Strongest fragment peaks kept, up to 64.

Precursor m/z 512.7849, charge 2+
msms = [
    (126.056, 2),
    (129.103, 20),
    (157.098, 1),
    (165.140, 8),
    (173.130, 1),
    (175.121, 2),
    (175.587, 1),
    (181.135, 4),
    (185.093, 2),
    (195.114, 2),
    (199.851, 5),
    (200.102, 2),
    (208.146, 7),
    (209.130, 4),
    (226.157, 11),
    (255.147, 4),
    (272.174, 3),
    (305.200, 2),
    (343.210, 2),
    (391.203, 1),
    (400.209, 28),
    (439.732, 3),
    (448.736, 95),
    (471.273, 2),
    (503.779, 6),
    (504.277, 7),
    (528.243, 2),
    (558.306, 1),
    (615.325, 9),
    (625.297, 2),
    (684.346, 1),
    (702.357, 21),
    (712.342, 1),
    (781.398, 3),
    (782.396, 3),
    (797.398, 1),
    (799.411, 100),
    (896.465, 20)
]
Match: KPPSGSQAPR [confident, 99%]
Mods: none | Molecular formula: C43H73N15O14 | Calculated mass: 1023.5461 Da | Mass error: +8.9 ppm | Explained intensity: 87% | Bond coverage: 9 of 9 | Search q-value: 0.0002 | Protein: Structure-specific endonuclease subunit SLX4 (SLX4, Q8IY92) | Location: 110-119 | Taxon: Homo sapiens | Observed mass: 1023.555 Da
Fragment assignments: 157.098 = internal PS-CO, 175.121 = y1, 185.093 = internal PS, 195.114 = internal PP, 208.146 = b2-H2O, 209.130 = b2-NH3, 226.157 = b2, 255.147 = y2-NH3, 272.174 = y2, 305.200 = b3-H2O, 343.210 = y3, 391.203 = y8-H2O++, 400.209 = y8++, 439.732 = y9-H2O++, 448.736 = y9++, 471.273 = y4, 503.779 = precursor-H2O++, 504.277 = precursor-H2O++ isotope, 528.243 = internal PSGSQA, 558.306 = y5, 615.325 = y6, 684.346 = y7-H2O, 702.357 = y7, 781.398 = y8-H2O, 799.411 = y8, 896.465 = y9

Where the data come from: The specimen is from Homo sapiens. Sample conditions: strain: HEK293T; material: cells; treatment: mitomycin C; dose: 100 ng/ml; time: 24 h; extract: tandem affinity purification (streptavidin and S-protein beads). Digestion of the proteins employed trypsin. Instrument: Q Exactive, HCD.